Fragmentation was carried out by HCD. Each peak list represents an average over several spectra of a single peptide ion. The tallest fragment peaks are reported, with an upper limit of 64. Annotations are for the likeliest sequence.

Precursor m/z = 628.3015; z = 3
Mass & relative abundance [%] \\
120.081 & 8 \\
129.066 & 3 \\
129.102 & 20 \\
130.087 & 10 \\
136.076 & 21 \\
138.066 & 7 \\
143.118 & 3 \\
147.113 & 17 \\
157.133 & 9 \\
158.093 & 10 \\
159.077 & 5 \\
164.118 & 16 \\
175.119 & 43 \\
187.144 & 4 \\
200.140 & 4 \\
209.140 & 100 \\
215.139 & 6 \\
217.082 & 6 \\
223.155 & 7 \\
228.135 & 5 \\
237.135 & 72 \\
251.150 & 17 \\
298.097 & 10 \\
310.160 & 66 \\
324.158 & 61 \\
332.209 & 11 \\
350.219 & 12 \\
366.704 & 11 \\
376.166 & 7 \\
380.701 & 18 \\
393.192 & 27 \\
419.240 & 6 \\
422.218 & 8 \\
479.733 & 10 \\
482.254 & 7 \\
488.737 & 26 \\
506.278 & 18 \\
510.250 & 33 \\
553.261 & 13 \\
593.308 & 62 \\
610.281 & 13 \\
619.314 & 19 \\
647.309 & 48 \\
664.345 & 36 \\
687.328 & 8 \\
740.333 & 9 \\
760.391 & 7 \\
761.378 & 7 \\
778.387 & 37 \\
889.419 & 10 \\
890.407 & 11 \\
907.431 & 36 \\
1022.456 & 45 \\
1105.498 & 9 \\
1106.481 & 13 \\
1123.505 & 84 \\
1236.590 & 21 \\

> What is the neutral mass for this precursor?
1881.883 Da, which is the difference m/z − 1.00728 multiplied by 3.

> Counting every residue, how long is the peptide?
16 amino acid residues.

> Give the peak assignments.
175.119 (y1) | 393.192 (y3) | 506.278 (y4) | 593.308 (y5) | 664.345 (y6) | 778.387 (y7) | 907.431 (y8) | 1022.456 (y9) | 1123.505 (y10) | 1236.590 (y11) | 687.328 (y12++) | 237.135 (b2) | 350.219 (b3) | 510.250 (b4) | 647.309 (b5) | 324.158 (b5++) | 760.391 (b6) | 380.701 (b6++) | 488.737 (b8++) | 553.261 (b9++) | 610.281 (b10++) | 158.093 (y1-NH3) | 376.166 (y3-NH3) | 889.419 (y8-H2O) | 890.407 (y8-NH3) | 1106.481 (y10-NH3) | 332.209 (b3-H2O) | 422.218 (b7-H2O++) | 479.733 (b8-H2O++) | 209.140 (a2) | 482.254 (a4) | 619.314 (a5) | 159.077 (int. AS) | 187.144 (int. LT-CO) | 215.139 (int. LT) | 217.082 (int. TD) | 223.155 (int. HL-CO) | 251.150 (int. HL) | 298.097 (int. C(cam)H)

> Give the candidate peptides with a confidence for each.
HVIC(cam)HLTDENASISMR (very high)

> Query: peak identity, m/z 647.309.
At m/z 647.309 the ion is b5, which denotes the first 5 residues (HVICH), charge 1+.

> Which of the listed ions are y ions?
y1, y3, y4, y5, y6, y7, y8, y9, y10, y11 and y12.

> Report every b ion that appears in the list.
b2, b3, b4, b5, b6, b8, b9 and b10.